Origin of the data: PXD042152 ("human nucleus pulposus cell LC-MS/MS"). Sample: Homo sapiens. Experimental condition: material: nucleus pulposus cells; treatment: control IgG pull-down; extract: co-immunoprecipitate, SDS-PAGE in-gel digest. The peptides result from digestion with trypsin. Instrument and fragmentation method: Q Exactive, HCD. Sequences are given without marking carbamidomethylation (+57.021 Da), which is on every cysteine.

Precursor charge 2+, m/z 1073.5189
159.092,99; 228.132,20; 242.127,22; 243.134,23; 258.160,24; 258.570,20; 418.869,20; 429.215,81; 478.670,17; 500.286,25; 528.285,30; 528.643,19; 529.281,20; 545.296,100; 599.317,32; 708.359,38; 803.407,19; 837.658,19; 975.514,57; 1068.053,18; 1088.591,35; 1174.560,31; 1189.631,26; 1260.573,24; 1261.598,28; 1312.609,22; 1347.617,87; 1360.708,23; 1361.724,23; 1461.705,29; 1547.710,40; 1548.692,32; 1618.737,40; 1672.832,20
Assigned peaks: y5 = 545.296, y6 +Y = 708.359, y12 = 1260.573, y13 +S = 1347.617, y15 +SI = 1547.710, y16 +A = 1618.737, b2 +LE = 243.134, b3 +W = 429.215, b4 +V = 528.285, b5 +A = 599.317, b12 = 1174.560, a4 = 500.286, immonium W = 159.092
Leading candidate: LEWVASISSGGSTYYPDSVK
Probability correct: 90%
Competing matches: none close
Modified residues: none | Elemental formula: C97H144N22O33 | Monoisotopic mass: 2145.0266 Da | Precursor error: -1.6 ppm | Explained intensity: 56% | Backbone bonds with an ion: 9 of 19 | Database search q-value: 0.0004 | Neutral mass: 2145.023 Da | Residues whose order the peaks leave open: L1-E2, S6-I7, S9-S12, T13-Y14, P16-K20